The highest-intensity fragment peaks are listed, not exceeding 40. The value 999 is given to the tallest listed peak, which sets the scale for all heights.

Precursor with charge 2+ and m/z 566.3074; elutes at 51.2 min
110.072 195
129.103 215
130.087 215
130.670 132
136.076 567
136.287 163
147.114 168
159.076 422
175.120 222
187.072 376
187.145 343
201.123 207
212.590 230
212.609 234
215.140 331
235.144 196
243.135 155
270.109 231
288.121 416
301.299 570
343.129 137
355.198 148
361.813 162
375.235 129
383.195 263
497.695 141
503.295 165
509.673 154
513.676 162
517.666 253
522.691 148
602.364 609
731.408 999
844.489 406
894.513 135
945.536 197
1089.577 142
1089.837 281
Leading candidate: DATLEVQSLR (prob. 99%)
Elemental formula: C47H82N14O18 | Error: +6.3 ppm | Share of listed intensity explained: 54% | Backbone bonds with an ion: 7 of 9 | Protein match: Aggrecan core protein (ACAN, P16112) | Species: Homo sapiens | Stretches of unproven order: D1-A2, S8-L9
Marked peaks: a2+ at 159.076; y1+ at 175.120; b2+ at 187.072; int TL-CO at 187.145; int SL at 201.123; int TL at 215.140; int LE at 243.135; b3-H2O+ at 270.109; b3+ at 288.121; y3+ at 375.235; b4-H2O+ at 383.195; y4+ at 503.295; y5+ at 602.364; y6+ at 731.408; y7+ at 844.489; y8+ at 945.536

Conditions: Taxon: Homo sapiens. Experimental condition: material: articular cartilage; clinical group: normal (Collins grade 0-1); treatment: no treatment; time: 21 days culture; medium: low-glucose phenol red-free DMEM. Protease: trypsin. Peptides were fragmented with HCD and the spectra were recorded on Q Exactive HF-X.